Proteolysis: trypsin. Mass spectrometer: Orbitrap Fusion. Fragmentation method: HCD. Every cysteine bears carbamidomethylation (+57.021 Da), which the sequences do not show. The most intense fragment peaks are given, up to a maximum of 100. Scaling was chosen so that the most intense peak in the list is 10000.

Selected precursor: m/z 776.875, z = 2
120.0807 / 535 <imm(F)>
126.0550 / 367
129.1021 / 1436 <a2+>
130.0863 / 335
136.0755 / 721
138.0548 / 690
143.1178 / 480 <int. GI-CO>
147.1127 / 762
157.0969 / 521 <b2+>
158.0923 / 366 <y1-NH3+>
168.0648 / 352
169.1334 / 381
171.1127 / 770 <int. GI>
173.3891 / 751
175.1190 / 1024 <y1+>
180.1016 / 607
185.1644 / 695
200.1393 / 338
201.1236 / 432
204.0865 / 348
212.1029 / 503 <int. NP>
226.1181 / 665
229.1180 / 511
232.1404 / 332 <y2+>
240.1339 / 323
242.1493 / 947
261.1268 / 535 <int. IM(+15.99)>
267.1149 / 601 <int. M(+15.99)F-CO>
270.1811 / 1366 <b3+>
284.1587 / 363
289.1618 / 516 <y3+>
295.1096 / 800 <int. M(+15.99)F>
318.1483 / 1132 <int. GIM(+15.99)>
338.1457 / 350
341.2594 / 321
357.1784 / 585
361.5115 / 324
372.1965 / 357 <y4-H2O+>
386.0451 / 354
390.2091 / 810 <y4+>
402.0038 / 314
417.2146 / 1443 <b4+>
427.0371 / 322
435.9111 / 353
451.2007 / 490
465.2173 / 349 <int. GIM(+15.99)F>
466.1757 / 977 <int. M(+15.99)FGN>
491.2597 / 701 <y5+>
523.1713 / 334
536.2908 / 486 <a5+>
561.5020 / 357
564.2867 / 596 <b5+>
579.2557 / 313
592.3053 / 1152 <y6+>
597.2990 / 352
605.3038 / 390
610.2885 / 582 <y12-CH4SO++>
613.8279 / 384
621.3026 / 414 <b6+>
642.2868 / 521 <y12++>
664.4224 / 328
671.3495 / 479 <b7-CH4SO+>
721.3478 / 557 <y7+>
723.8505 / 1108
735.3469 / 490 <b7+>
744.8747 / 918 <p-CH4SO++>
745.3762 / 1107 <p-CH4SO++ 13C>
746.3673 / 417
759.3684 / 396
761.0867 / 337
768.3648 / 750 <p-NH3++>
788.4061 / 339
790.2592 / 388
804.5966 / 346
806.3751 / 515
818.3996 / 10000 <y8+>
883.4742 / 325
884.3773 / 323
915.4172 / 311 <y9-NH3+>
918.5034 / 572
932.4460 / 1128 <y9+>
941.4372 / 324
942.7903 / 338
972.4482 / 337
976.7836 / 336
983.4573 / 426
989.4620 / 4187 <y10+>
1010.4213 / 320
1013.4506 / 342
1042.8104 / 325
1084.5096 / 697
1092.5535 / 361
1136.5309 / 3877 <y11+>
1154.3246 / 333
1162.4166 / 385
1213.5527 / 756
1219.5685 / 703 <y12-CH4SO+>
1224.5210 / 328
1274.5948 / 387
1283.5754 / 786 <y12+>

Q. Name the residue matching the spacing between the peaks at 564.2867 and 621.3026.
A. A residue mass of 57.0215, that of glycine (G), matches the observed gap of 57.0159.

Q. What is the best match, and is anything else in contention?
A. {"VGIM(+15.99)FGNPETTTGGR": "99%"}